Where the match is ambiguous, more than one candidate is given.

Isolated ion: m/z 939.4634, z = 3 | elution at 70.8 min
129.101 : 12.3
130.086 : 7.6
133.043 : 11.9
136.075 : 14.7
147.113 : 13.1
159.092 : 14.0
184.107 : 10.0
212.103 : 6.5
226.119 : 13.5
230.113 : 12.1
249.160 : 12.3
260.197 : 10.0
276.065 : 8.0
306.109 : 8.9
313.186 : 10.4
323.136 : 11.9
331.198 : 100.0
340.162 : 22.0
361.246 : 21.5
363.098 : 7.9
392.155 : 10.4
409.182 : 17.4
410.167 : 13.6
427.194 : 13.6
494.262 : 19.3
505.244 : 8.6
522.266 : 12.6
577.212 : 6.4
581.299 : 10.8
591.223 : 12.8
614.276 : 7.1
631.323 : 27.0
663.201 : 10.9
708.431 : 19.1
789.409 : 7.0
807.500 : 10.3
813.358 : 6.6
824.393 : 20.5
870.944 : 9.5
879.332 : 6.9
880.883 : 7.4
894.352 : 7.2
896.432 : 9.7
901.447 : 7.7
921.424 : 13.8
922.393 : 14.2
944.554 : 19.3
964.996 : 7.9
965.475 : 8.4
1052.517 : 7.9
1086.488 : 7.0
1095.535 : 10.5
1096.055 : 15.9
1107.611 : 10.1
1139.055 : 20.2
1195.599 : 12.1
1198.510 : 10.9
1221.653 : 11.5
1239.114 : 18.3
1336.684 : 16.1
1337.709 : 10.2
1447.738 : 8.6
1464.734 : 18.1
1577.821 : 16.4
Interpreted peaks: 147.113 y1; 260.197 y2; 361.246 y3; 708.431 y6; 807.500 y7; 944.554 y8; 1107.611 y9; 1221.653 y10; 1336.684 y11; 1464.734 y12; 1577.821 y13; 789.409 y13++; 870.944 y14++; 964.996 y16++; 1095.535 y19++; 1139.055 y20++; 1195.599 y21++; 1239.114 y22++; 901.447 y24+++; 212.103 b2; 340.162 b3; 427.194 b4; 129.101 y1-H2O; 130.086 y1-NH3; 1447.738 y12-NH3; 323.136 b3-NH3; 409.182 b4-H2O; 410.167 b4-NH3; 522.266 b5-H2O; 184.107 a2; 226.119 PQ internal; 136.075 Imm-Y
Ranking:
* NPQSISSSSSTYLQDNYHVSFITIK 99%
PTMs: none
Formula: C124H190N32O43
Calculated monoisotopic mass: 2815.3665 Da
Cleavages seen: 19 of 24
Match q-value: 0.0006
Observed mass: 2815.368 Da
Order not fixed by the main ion series: S10-T11, S20-I22

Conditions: Source species: Lepeophtheirus salmonis. The sample: material: cement (egg string material); time: adult female; extract: SDS-PAGE gel band at 100 kDa. Protease: trypsin. Instrument: Orbitrap Eclipse, HCD.